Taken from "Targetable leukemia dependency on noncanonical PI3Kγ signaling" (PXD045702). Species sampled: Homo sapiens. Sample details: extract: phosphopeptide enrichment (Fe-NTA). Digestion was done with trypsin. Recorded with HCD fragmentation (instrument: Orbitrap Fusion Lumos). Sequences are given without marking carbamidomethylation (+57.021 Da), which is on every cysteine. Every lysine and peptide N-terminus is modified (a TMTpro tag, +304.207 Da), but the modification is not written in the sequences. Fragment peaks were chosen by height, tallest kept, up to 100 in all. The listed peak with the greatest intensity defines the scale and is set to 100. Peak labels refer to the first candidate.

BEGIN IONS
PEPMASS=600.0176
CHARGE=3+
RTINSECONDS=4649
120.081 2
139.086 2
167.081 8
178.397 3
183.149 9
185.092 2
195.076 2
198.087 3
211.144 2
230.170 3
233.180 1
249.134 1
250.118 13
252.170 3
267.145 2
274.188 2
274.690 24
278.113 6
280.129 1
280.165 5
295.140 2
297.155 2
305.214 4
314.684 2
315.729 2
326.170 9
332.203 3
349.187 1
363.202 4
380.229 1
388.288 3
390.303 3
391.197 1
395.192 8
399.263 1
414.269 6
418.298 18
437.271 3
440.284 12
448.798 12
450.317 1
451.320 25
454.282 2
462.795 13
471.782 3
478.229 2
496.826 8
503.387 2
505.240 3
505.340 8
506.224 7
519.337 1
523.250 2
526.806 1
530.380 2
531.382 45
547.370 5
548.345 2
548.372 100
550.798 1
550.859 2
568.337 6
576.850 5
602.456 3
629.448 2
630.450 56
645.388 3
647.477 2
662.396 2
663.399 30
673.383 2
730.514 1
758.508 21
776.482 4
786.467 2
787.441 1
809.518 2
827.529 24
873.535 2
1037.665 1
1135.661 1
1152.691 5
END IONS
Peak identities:
451.320 → y1
548.372 → y2
274.690 → y2(2+)
663.399 → y3
332.203 → y3(2+)
776.482 → y4
873.535 → y5
437.271 → y5(2+)
418.298 → b1
531.382 → b2
630.450 → b3
758.508 → b4
645.388 → y3-18
380.229 → y4-17(2+)
471.782 → y6-98(2+)
827.529 → b5-98
1037.665 → b7-98
1152.691 → b8-98
390.303 → a1
503.387 → a2
602.456 → a3
730.514 → a4
183.149 → int(PI-28)
211.144 → int(PI)
326.170 → int(PID)
305.214 → cleaved tag
Interpretation: LIVQS(ph)PIDPK
Match probability: 0.99
Could also be: none close
PTMs: phosphorylation on S5; Calculated mass: 1797.0298 Da; Precursor error: +0.6 ppm; Bond coverage: 9 of 9; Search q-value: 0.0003; Protein: Thioredoxin-like protein 4B (TXNL4B, Q9NX01); Species: Homo sapiens; Residues the ladder does not order: none